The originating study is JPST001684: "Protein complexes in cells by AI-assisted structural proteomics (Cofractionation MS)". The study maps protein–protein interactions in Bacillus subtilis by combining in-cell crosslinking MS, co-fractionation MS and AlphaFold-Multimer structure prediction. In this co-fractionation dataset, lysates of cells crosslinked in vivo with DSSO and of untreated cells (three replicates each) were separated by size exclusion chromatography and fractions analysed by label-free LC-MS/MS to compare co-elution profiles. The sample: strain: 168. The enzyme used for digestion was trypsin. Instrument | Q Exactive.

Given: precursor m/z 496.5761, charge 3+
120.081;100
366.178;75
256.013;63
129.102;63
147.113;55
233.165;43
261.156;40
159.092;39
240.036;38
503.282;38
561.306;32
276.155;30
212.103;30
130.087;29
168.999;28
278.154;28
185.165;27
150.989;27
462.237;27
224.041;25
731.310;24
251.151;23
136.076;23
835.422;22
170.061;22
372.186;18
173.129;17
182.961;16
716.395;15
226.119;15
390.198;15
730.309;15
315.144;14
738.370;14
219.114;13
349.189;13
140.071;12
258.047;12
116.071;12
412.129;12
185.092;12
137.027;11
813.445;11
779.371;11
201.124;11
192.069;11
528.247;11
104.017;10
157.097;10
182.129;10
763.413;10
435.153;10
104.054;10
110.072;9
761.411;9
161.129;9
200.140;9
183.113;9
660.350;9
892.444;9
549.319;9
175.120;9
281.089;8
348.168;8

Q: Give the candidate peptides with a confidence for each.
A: {"WQEGSSPNVLENK": 0.99}

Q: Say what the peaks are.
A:
129.10 → y1-H2O
147.11 → y1
261.16 → y2
159.09 → imm W
503.28 → y4
130.09 → y1-NH3
372.19 → y3-H2O
716.40 → y6
390.20 → y3
315.14 → b2
813.45 → y7

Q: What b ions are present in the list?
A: b2.

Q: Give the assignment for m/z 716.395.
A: Ion y6 is the peak at m/z 716.395: the last 6 residues (NVLENK), charge 1+.

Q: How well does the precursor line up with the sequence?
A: Since the calculated m/z is 496.5757, the error works out to +0.8 ppm.

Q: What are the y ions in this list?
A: y1, y2, y3, y4, y6 and y7.